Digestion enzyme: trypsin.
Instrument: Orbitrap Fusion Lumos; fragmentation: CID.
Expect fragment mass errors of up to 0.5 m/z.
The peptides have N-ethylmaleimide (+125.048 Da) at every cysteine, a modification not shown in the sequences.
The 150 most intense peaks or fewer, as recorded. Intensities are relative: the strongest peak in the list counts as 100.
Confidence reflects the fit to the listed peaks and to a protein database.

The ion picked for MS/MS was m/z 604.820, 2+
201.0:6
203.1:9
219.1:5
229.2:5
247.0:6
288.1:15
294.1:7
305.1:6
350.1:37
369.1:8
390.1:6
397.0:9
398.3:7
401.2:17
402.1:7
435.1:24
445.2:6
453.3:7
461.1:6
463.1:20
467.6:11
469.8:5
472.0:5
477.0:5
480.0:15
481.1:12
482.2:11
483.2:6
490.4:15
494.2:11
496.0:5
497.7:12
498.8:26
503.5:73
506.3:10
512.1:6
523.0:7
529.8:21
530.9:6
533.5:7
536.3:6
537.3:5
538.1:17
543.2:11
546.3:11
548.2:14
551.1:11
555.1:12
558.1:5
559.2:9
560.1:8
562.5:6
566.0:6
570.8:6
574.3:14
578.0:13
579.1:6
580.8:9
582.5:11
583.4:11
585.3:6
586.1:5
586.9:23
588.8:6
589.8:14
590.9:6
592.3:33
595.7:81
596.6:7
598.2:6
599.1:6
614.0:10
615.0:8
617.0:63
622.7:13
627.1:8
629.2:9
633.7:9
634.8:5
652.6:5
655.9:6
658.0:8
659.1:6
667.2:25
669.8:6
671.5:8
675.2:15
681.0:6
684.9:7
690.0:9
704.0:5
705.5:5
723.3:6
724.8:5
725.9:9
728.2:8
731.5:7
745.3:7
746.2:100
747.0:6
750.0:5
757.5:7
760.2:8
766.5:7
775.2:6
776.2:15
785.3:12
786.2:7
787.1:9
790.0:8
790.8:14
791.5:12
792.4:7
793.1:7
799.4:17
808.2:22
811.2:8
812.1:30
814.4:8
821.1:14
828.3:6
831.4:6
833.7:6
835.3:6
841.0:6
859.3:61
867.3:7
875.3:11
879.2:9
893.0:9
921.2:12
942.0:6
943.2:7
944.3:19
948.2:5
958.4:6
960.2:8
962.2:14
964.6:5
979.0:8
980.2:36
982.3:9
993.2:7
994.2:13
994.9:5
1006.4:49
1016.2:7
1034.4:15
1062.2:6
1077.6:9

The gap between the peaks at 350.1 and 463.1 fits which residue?
The spacing comes out at 113.0. That corresponds to leucine or isoleucine (L/I), residue mass 113.1.

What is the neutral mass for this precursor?
It comes to 1207.625 Da, via (m/z − 1.00728) × 2.

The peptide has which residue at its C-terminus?
Residue: arginine (R).

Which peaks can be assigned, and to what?
* 288.1 = y2 +LR
* 401.2 = y3 +L
* 617.0 = y5 +SE
* 746.2 = y6 +E
* 859.3 = y7 +L
* 1006.4 = y8 +F
* 503.5 = y8 2+
* 1077.6 = y9 +A
* 203.1 = b2 +MA
* 350.1 = b3 +F
* 463.1 = b4 +L
* 592.3 = b5 +E
* 808.2 = b7 +SE
* 921.2 = b8 +L
* 1034.4 = b9 +L
* 435.1 = a4
* 595.7 = p-H2O 2+
* 402.1 = y3 iso1
* 747.0 = y6 iso1

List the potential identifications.
MAFLESELLR
Certainty: 0.99

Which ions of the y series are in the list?
y2, y3, y5, y6, y7, y8 and y9.

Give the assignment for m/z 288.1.
At m/z 288.1 the ion is y2, which denotes the last 2 residues (LR), charge 1+.

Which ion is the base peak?
The peak at m/z 746.2 is the ion y6, which here means the last 6 residues (ESELLR), charge 1+.

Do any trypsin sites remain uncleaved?
No, none.